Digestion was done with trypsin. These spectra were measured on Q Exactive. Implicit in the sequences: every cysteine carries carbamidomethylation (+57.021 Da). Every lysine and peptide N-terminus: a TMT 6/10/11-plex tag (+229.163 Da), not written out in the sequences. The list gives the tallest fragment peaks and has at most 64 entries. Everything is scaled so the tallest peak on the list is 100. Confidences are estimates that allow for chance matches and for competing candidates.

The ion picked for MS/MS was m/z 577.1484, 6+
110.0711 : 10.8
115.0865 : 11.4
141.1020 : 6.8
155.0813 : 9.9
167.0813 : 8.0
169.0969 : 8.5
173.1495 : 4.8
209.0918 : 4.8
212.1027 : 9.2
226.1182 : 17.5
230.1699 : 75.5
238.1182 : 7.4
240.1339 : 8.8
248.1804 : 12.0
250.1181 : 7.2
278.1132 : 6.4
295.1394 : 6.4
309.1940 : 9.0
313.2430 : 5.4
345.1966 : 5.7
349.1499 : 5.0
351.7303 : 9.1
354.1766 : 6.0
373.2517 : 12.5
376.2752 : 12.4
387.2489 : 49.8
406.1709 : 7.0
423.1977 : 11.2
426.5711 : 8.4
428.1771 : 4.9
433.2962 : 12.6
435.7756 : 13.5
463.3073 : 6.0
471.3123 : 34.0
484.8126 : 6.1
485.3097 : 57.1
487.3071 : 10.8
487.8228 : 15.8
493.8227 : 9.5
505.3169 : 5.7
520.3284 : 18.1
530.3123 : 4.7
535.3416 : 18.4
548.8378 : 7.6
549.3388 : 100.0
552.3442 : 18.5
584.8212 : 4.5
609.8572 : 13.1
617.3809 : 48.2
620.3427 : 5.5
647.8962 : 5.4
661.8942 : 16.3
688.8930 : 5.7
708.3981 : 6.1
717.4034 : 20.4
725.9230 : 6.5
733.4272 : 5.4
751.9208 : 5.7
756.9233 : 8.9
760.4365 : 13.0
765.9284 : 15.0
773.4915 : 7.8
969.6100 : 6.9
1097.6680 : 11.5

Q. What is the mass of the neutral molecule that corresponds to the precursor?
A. 3456.847 Da; that is (m/z − 1.00728) times 6.

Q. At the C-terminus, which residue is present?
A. Lysine (K).

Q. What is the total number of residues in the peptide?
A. 25 amino acid residues.

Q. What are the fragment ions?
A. internal AP-CO at 141.10; internal PG at 155.08; internal AP at 169.10; internal PGG at 212.10; internal QP at 226.12; tag ion at 230.17; internal PAA at 240.13; y4(2+) at 309.19; b1 at 345.20; b2(2+) at 351.73; internal QPQ at 354.18; y1 at 376.28; b3(2+) at 387.25; internal PGGTD at 428.18; y2 at 433.30; b4(2+) at 435.78; b5(2+) at 485.31; internal EK at 487.31; y5(2+) at 487.82; y3 at 520.33; b6(2+) at 549.34; y6(2+) at 552.34; y7(2+) at 609.86; y4 at 617.38; b8(2+) at 661.89; y9(2+) at 688.89; y10-H2O(2+) at 708.40; y10(2+) at 717.40; b9(2+) at 725.92; y11-H2O(2+) at 756.92; b10-H3PO4(2+) at 760.44; y11(2+) at 765.93; b3 at 773.49; b5 at 969.61; b6 at 1097.67

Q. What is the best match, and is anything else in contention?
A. DKAPVQPQQS[Phospho]PAAAPGGTDEKPSGK
Assignment confidence: almost certain

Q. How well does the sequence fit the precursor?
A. Theoretical m/z 577.1477; mass error +1.2 ppm.

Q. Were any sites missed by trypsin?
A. After K2; 1 in total.

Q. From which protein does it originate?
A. 26S proteasome non-ATPase regulatory subunit 2 (PSMD2, Q13200), residues 7 to 31.